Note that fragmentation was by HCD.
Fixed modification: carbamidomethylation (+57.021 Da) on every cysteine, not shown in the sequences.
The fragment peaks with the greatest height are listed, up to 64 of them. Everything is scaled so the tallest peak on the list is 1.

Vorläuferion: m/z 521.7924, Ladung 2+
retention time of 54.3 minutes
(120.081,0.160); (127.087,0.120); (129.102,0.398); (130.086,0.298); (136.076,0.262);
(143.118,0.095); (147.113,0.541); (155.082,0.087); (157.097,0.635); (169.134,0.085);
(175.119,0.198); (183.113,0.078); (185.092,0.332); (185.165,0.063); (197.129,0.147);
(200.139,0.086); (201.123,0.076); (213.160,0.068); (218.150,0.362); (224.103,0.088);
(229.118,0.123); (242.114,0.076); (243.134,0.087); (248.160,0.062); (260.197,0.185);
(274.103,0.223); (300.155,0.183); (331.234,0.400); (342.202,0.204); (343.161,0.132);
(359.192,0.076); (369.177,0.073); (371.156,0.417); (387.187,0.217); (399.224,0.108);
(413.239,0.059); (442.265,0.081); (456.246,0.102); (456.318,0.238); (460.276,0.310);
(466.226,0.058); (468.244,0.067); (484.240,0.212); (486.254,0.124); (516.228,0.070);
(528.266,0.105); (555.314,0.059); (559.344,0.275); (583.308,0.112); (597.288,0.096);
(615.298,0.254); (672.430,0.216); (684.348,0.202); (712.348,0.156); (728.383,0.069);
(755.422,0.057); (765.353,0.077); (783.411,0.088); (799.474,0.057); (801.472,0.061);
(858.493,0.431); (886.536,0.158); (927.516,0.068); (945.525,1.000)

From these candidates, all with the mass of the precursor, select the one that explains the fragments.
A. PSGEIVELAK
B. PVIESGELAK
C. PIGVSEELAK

A

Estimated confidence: 0.99
Peak annotations: 129.10 y1-H2O, 130.09 y1-NH3, 147.11 y1, 157.10 a2, 185.09 b2, 185.17 internal-IV-CO, 200.14 y2-H2O, 201.12 y2-NH3, 213.16 internal-IV, 218.15 y2, 224.10 b3-H2O, 229.12 internal-VE, 242.11 b3, 243.13 internal-EI, 274.10 internal-SGE, 300.16 internal-GEI, 331.23 y3, 342.20 internal-EIV, 343.16 a4, 371.16 b4, 387.19 internal-SGEI, 399.22 internal-GEIV, 413.24 internal-VELA, 442.27 y4-H2O, 456.25 a5, 460.28 y4, 466.23 b5-H2O, 484.24 b5, 555.31 a6, 559.34 y5, 583.31 b6, 672.43 y6, 712.35 b7, 801.47 y7, 858.49 y8, 927.52 y9-H2O, 945.53 y9